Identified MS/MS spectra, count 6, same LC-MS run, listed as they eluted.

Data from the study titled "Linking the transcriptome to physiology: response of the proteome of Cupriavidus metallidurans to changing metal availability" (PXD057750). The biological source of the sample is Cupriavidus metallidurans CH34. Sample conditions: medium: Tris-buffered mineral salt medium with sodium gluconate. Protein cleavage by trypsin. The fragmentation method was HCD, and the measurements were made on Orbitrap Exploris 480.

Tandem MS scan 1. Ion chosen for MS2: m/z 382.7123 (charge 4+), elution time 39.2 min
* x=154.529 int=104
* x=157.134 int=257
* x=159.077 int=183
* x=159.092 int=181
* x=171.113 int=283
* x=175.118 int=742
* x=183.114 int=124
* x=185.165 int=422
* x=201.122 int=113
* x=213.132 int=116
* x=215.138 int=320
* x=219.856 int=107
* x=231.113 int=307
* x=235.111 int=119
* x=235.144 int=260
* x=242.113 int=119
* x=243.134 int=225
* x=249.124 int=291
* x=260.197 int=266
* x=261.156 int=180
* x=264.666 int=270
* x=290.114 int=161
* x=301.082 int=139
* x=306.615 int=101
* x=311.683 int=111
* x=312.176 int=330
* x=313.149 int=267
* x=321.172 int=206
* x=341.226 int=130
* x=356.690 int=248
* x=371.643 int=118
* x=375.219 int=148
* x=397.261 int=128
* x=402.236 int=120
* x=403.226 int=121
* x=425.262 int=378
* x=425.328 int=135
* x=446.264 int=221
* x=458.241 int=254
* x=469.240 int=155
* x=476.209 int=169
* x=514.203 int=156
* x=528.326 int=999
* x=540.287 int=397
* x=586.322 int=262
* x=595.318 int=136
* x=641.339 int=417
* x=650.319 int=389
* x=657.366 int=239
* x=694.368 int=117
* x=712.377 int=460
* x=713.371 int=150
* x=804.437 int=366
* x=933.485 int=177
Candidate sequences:
1. LKPSGAYVATDLHR [90%]
Protein match: Dihydroxy-acid dehydratase (ilvD, Q1LJJ9); Location: 307-320; Precursor neutral mass: 1526.820 Da
What each peak is:
mz,ion
175.118,y1
213.132,y3++
242.113,int. PSG
312.176,y2
313.149,int. PSGA
321.172,y5++
356.690,y6++
425.262,y3
476.209,int. PSGAY
540.287,y4
641.339,y5
694.368,y6-H2O
712.377,y6

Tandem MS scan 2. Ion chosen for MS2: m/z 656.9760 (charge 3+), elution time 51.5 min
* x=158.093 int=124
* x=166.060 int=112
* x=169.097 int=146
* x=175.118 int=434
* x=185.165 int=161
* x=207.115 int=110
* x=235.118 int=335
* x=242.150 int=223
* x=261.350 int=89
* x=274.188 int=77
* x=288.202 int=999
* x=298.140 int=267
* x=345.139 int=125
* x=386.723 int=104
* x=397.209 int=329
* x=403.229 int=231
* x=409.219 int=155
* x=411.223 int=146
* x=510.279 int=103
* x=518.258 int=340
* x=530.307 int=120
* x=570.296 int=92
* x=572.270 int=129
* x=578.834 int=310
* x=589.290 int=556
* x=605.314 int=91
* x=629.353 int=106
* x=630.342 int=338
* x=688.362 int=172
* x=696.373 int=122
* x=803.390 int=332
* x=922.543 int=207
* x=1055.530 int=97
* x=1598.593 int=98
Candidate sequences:
1. LQGTTSGEYTQDVAN(deam)DIR [90%]
Protein match: Succinate dehydrogenase flavoprotein subunit (sdhA, Q1LKG5); Location: 451-468; Precursor neutral mass: 1967.906 Da
What each peak is:
mz,ion
158.093,y1-NH3
175.118,y1
242.150,b2
288.202,y2
345.139,int. TQD
403.229,y3
518.258,y4
572.270,y5-NH3
589.290,y5
688.362,y6
803.390,y7

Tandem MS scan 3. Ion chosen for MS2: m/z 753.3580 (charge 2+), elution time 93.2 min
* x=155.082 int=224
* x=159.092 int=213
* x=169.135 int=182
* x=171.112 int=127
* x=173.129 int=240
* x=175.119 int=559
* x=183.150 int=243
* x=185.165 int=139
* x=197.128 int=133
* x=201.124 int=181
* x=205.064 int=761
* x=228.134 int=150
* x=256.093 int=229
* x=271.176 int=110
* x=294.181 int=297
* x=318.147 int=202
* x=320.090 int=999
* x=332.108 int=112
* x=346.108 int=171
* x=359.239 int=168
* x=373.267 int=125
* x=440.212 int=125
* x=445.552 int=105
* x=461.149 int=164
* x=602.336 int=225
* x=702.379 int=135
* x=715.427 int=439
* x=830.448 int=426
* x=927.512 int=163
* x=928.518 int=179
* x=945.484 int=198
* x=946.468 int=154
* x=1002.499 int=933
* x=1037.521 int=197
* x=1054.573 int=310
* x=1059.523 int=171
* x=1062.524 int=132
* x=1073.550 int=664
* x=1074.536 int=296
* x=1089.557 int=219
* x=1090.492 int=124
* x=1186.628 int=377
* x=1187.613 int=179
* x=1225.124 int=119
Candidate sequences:
1. M(ox)GDLAGN(deam)DIGWAIR [99%]
Protein match: Fused 3-hydroxybutyryl-CoA epimerase and delta(3)-cis-delta(2)-trans-enoyl-CoA isomerase and enoyl-CoA hydratase 3-hydroxyacyl-CoA dehydrogenase (fadB, Q1LM92); Location: 518-531; Precursor neutral mass: 1504.701 Da
What each peak is:
mz,ion
159.092,Imm-W
171.112,int. IG
175.119,y1
205.064,b2
256.093,b3-CH4SO
271.176,y2-NH3
320.090,b3
359.239,y3
440.212,b5-CH4SO
602.336,y5
715.427,y6
830.448,y7
945.484,y8
1002.499,y9
1073.550,y10
1186.628,y11

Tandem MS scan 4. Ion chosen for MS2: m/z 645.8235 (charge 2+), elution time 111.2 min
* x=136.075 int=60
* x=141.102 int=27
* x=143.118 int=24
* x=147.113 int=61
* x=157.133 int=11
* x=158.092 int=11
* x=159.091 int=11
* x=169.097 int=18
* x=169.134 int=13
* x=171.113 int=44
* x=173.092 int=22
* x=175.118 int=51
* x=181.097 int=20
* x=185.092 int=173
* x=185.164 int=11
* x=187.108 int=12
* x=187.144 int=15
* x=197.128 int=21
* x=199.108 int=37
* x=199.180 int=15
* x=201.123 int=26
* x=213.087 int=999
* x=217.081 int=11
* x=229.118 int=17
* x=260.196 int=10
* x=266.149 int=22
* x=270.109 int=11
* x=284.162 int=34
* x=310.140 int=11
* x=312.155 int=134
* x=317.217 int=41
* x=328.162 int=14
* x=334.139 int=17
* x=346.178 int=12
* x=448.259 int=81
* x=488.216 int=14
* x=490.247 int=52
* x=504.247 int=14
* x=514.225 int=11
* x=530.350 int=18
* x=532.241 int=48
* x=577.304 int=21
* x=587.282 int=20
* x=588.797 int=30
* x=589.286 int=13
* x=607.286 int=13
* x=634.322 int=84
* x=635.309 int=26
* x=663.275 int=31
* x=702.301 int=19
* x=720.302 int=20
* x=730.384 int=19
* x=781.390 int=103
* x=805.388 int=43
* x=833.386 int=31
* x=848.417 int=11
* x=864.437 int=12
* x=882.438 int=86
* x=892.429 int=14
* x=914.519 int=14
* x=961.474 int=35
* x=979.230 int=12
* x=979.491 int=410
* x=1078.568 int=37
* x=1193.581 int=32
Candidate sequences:
1. PDVPTFGEMGLK [99%]
Protein match: Extra-cytoplasmic Solute Receptor protein (bug, Q1LR19); Location: 235-246; Precursor neutral mass: 1289.632 Da
What each peak is:
mz,ion
143.118,int. GL-CO
147.113,y1
169.134,int. VP-CO
171.113,int. GL
181.097,int. PT-H2O
185.092,a2
197.128,int. VP
199.108,int. PT
213.087,b2
260.196,y2
284.162,a3
312.155,b3
317.217,y3
328.162,int. PTF-H2O
334.139,int. FGE
346.178,int. PTF
448.259,y4
490.247,y9++
532.241,int. PTFGE
577.304,y5
634.322,y6
663.275,int. PTFGEM
781.390,y7
882.438,y8
961.474,y9-H2O
979.491,y9
1078.568,y10
1193.581,y11

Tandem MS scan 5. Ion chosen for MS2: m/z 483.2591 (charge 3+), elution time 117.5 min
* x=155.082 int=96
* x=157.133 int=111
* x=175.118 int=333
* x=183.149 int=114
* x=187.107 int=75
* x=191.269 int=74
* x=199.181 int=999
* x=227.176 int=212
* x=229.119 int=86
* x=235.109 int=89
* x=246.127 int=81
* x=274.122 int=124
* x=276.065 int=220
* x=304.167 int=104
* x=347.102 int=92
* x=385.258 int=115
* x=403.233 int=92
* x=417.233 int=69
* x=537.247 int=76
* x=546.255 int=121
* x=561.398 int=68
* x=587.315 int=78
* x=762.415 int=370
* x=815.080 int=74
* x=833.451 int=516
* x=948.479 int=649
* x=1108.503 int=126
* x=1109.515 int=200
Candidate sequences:
1. LILC(cam)DALT(-h2o)YVER [85%]
Protein match: Probable cytosol aminopeptidase (pepA, Q1LJJ6); Location: 369-380; Precursor neutral mass: 1446.755 Da
What each peak is:
mz,ion
175.118,y1
199.181,a2
227.176,b2
229.119,int. VE
246.127,int. LC(cam)-CO
274.122,int. LC(cam)
276.065,int. C(cam)D
304.167,y2
347.102,int. C(cam)DA
403.233,y3
417.233,y7++
546.255,y9-NH3++
762.415,y6
833.451,y7
948.479,y8
1108.503,y9

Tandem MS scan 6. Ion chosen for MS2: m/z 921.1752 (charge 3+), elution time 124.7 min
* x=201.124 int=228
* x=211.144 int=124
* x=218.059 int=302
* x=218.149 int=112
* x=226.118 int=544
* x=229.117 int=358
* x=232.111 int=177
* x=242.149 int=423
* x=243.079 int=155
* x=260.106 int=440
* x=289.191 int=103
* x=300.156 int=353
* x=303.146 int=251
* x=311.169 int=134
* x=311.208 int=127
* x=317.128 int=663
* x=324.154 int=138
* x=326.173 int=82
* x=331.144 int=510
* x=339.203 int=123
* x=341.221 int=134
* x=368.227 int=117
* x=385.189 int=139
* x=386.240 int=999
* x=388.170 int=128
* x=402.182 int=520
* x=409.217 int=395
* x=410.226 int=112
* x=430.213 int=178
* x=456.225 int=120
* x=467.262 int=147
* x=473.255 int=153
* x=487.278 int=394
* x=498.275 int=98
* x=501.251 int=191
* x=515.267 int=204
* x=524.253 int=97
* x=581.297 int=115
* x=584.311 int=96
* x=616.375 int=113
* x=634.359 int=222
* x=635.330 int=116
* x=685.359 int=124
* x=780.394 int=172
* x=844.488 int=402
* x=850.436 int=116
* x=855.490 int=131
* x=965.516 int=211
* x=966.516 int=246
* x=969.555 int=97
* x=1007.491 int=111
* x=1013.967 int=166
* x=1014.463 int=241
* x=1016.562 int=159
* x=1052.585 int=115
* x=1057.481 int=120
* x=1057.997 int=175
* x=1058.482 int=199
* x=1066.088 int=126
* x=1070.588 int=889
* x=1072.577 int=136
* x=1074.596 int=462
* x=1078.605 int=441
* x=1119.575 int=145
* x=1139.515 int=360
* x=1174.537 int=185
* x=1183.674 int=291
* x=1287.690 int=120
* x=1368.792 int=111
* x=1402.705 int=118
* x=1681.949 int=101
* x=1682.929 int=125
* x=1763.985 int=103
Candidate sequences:
1. VC(cam)GIALPAGLQNAQK(cam)LPEPIFTPAAK [90%]
Protein match: Phosphoribosylaminoimidazole-succinocarboxamide synthase (purC, Q1LR36); Location: 131-156; Precursor neutral mass: 2760.504 Da
What each peak is:
mz,ion
201.124,y2-NH3
218.149,y2
226.118,int. PAG
232.111,a2
242.149,int. GIA
260.106,b2
289.191,y3
317.128,b3
324.154,int. PEP
331.144,int. C(cam)GI
339.203,int. LPAG
368.227,y4-H2O
386.240,y4
402.182,int. C(cam)GIA
430.213,b4
467.262,int. PAGLQ
473.255,a5
501.251,b5
584.311,int. PEPIF
634.359,y6
685.359,int. PEPIFT
844.488,y8
1052.585,y10-H2O
1066.088,y20-NH3++
1070.588,y10
1074.596,y20++
1183.674,y11
1368.792,y12